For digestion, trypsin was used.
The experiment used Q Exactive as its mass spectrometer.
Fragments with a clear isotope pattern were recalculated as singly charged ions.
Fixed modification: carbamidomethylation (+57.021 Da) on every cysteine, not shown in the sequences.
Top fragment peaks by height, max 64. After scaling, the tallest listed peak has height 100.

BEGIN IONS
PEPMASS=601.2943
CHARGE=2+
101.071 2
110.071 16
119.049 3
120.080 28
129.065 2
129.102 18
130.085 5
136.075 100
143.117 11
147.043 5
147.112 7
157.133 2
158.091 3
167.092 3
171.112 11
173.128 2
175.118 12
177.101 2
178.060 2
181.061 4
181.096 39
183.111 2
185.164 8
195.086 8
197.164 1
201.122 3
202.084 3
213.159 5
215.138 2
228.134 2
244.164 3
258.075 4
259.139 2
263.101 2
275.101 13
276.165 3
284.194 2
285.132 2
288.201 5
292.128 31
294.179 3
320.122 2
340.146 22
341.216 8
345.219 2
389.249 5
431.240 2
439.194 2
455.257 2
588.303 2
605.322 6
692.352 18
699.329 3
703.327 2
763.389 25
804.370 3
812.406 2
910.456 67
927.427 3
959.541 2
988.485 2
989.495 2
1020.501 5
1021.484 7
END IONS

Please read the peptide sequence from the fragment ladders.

The precursor ion at m/z 601.2943 carries charge 2+, so its neutral mass is 1200.574 Da.

Beginning at water plus a proton (19.018), read the y ions from the C-terminus:
y1 175.118: +156.100 = R
y2 276.165: +101.047 = T
y3 389.249: +113.084 = L/I
y5 605.322: +216.073 = tentatively D + T, or E + S, order unknown
y6 692.352: +87.030 = S
y7 763.389: +71.037 = A
y8 910.456: +147.067 = F
What is left from the last y ion to MH+: 291.13 = tentatively Q + Y, order unknown

b series from the N-terminal end, starting value H+ (1.007):
b2 292.128: +291.121 = tentatively Q + Y, order unknown
b3 439.194: +147.066 = F

Partial sequence: <gap 291.121>FAS<gap 216.073>LTR. Any L could be I.

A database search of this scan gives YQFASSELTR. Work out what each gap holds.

YQ weighs 291.122, for the gap of 291.121.
SE weighs 216.075, for the gap of 216.073.
Its calculated mass is 1200.578 Da, and the precursor gives 1200.574.

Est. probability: 99%
Peak labels: 101.071 = imm Q, 120.080 = imm F, 136.075 = imm Y, 158.091 = y1-NH3, 175.118 = y1, 215.138 = internal LT, 259.139 = y2-NH3, 275.101 = b2-NH3, 276.165 = y2, 292.128 = b2, 389.249 = y3, 439.194 = b3, 605.322 = y5, 692.352 = y6, 763.389 = y7, 910.456 = y8, 1020.501 = y9-H2O, 1021.484 = y9-NH3